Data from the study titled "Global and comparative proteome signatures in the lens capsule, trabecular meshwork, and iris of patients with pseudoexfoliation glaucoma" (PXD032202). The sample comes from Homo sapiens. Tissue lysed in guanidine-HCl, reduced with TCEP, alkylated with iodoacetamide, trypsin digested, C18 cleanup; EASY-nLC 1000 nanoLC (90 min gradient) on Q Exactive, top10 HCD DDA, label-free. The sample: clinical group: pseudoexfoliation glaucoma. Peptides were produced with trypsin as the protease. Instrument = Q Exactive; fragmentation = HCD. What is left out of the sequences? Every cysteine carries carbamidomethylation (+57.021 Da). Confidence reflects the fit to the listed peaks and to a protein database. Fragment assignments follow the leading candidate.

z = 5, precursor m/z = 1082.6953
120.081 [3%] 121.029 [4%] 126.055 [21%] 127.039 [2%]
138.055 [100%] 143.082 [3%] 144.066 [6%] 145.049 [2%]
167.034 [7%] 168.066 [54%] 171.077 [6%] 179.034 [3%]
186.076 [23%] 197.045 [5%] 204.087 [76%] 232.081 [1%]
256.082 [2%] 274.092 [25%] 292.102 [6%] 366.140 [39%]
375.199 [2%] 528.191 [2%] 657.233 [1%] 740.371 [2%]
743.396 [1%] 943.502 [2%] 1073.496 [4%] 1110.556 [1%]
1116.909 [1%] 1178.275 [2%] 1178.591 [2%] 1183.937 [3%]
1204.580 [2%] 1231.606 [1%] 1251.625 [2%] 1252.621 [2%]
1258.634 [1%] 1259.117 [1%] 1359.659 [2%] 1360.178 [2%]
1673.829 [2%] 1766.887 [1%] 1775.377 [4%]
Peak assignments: -
First choice: no confident match
Measured neutral mass: 5408.440 Da